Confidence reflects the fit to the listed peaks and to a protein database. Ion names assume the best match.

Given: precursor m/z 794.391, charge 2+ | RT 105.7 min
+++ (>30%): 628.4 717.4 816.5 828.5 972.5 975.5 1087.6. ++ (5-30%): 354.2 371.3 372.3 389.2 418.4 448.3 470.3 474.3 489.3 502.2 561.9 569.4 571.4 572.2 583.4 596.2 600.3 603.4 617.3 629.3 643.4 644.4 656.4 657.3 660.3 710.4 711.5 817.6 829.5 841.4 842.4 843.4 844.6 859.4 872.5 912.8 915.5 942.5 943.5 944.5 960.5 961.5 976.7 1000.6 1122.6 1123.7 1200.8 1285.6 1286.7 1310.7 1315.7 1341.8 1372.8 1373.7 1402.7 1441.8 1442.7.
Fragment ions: 448.3 is b4-H2O | 474.3 is y4 | 561.9 is y10++ | 571.4 is y5 | 572.2 is y5 iso1 | 596.2 is b5-NH3 | 628.4 is y6 | 629.3 is y6 iso1 | 643.4 is y11++ | 828.5 is y8 | 829.5 is y8 iso1 | 841.4 is b7-H2O | 842.4 is b7-NH3 | 843.4 is b7-NH3 iso1 | 859.4 is b7 | 942.5 is b8-H2O | 960.5 is b8 | 961.5 is b8 iso1 | 975.5 is y9 | 976.7 is y9 iso1 | 1000.6 is b9-NH3 | 1122.6 is y10 | 1123.7 is y10 iso1 | 1285.6 is y11 | 1286.7 is y11 iso1 | 1310.7 is b12-H2O | 1372.8 is y12 | 1373.7 is y12 iso1 | 1441.8 is b13 | 1442.7 is b13 iso1
Interpretation: NTSYM(ox)FVTGPDVIK
P(correct): 0.99
Chemical formula: C71H110N16O23S
Intensity explained: 44%
Bonds covered: 10 of 13
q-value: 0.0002
Observed mass: 1586.767 Da
Residues whose order the peaks leave open: N1-T2, D11-I13

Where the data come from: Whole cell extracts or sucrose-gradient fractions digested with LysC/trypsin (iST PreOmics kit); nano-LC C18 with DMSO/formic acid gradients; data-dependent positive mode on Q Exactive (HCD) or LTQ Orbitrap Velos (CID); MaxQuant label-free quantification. The sample: organism: Bdellovibrio bacteriovorus; material: cells; extract: sucrose gradient top fraction (soluble cytosolic proteins); method: LTQ Orbitrap Velos, CID, 120 min stepped gradient. Peptides were generated by digestion with trypsin. The fragmentation method was CID. MS2 resolution: low (0.5 m/z tolerance).